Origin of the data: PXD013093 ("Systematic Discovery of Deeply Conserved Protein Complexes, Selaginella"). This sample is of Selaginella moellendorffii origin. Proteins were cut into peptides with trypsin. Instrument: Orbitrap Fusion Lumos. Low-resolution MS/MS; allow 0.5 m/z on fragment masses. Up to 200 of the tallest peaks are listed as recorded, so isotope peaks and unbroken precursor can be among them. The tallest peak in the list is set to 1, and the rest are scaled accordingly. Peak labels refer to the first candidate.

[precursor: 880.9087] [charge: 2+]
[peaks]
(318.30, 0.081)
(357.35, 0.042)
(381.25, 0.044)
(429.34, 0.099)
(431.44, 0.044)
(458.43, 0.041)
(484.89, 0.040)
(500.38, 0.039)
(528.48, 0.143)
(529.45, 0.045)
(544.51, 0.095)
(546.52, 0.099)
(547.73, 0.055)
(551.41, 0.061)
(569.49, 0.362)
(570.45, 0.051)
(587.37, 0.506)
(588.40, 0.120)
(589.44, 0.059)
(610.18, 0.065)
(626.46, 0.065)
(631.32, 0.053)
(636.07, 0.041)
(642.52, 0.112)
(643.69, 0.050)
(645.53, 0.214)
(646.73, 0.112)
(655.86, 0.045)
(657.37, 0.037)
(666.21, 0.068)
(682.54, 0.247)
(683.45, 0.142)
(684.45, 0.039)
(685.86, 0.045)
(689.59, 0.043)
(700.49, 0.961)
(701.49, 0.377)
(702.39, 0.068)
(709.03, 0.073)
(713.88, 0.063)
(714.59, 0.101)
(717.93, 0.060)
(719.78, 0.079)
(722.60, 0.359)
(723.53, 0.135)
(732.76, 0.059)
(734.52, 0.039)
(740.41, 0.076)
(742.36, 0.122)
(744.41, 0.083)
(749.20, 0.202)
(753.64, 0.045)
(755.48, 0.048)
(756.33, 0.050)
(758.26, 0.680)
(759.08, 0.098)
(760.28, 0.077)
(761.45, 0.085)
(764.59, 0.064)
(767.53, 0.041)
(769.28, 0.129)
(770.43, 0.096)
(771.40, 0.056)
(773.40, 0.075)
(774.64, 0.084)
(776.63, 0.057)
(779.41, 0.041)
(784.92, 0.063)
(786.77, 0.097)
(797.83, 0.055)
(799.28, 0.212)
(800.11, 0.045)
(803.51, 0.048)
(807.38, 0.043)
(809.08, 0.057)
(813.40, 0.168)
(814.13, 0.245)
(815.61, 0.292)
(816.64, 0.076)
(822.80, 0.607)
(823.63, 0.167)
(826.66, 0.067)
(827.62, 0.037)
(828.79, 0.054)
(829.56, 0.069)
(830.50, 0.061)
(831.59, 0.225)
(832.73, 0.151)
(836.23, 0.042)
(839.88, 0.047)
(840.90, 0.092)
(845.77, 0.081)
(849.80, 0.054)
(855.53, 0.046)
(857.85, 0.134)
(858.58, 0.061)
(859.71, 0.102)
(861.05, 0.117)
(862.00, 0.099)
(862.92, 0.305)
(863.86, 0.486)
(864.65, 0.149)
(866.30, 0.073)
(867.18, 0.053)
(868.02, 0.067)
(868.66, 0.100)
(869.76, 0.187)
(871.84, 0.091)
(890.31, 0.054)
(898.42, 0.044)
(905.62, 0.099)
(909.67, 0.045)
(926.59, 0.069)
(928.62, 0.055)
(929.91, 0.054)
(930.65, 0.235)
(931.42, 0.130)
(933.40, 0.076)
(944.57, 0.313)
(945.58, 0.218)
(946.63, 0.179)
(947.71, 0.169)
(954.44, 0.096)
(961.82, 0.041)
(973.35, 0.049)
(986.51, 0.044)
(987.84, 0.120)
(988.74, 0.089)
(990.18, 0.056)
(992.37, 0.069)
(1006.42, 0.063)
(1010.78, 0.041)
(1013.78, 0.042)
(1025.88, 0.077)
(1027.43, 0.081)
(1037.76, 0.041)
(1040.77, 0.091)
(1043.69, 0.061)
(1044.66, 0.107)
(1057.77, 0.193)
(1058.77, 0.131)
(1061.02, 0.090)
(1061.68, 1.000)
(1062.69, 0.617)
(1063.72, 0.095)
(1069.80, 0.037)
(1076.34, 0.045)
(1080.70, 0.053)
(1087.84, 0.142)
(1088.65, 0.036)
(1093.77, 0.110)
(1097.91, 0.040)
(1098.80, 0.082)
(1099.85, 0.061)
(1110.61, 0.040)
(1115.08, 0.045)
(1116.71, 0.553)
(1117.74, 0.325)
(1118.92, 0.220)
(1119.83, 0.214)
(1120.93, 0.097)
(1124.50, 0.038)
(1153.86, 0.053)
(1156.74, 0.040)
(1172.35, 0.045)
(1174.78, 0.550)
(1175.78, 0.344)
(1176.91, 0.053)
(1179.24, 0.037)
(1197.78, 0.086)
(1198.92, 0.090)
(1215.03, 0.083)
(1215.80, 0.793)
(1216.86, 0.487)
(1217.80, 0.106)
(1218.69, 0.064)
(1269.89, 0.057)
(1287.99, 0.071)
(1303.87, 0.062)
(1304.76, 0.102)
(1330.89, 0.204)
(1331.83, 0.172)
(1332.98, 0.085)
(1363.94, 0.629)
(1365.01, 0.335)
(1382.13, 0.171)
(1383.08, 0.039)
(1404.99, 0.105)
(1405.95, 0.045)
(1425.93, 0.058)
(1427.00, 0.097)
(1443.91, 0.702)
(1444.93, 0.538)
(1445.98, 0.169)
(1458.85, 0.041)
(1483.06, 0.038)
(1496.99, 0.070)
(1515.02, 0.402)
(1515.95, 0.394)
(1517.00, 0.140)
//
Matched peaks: 318.30 y3, 357.35 b3, 431.44 y4, 458.43 b4, 528.48 y5-18, 546.52 y5, 569.49 b5-18, 587.37 b5, 588.40 b5 13C, 645.53 y6, 682.54 b6-18, 700.49 b6, 701.49 b6 13C, 774.64 y7, 815.61 b7, 816.64 b7 13C, 831.59 y8, 832.73 y8 13C, 928.62 y9-18, 930.65 b8, 946.63 y9, 1043.69 y10-18, 1061.68 y10, 1062.69 y10 13C, 1116.71 b10, 1117.74 b10 13C, 1156.74 y11-18, 1174.78 y11, 1175.78 y11 13C, 1197.78 b11-18, 1215.80 b11, 1216.86 b11 13C, 1303.87 y12, 1330.89 b12, 1331.83 b12 13C, 1404.99 y13, 1405.95 y13 13C, 1425.93 b13-18, 1443.91 b13, 1444.93 b13 13C, 1496.99 b14-18, 1515.02 b14, 1515.95 b14 13C
Putative IDs: {"DLQTEIDDGEVDIAEV": 0.99}
Mods: none; Elemental formula: C73H117N17O33; Error: +1.6 ppm; Bonds covered: 12 of 15; Protein match: Ribosomal protein L12 (SELMODRAFT_227409, D8QX04); Residues: 151-166; Organism: Selaginella moellendorffii; Measured neutral mass: 1759.803 Da; Residues whose order the peaks leave open: D1-Q3, E15-V16